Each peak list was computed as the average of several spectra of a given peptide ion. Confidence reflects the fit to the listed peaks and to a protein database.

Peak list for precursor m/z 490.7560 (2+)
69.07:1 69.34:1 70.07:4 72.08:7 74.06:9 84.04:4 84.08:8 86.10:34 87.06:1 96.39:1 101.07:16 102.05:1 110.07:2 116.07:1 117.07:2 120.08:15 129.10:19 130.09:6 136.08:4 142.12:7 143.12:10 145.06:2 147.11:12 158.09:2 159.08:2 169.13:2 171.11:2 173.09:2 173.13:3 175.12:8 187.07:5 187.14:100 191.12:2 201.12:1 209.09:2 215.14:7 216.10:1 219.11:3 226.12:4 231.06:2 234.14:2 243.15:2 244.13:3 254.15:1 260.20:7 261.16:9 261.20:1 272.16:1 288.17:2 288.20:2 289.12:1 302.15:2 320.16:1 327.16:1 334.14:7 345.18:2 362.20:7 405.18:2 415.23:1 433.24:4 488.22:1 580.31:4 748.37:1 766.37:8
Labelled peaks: 147.11: y(1), 261.16: y(2), 362.20: y(3), 433.24: y(4), 580.31: y(5), 766.37: y(7), 215.14: b(2), 272.16: b(3), 129.10: y(1)-H2O, 130.09: y(1)-NH3, 243.15: y(2)-H2O, 244.13: y(2)-NH3, 345.18: y(3)-NH3, 415.23: y(4)-H2O, 254.15: b(3)-H2O, 74.06: a(1), 187.14: a(2), 143.12: internal IG-CO, 159.08: internal GE-CO, 171.11: internal IG, 173.09: internal AT, 187.07: internal GE, 191.12: internal FA-CO, 216.10: internal TN, 219.11: internal FA, 302.15: internal FAT-H2O, 320.16: internal FAT, 334.14: internal GEF, 405.18: internal GEFA, 84.04: E-H2O immonium, 84.08: K-NH3 immonium, 86.10: L/I immonium, 87.06: N immonium, 102.05: E immonium, 120.08: F immonium
Shortlist:
1) TIGEFATNK | 99%
Mods: none
Stretches of unproven order: T1-I2

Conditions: Biological source: Escherichia coli. The spectra were recorded with HCD fragmentation.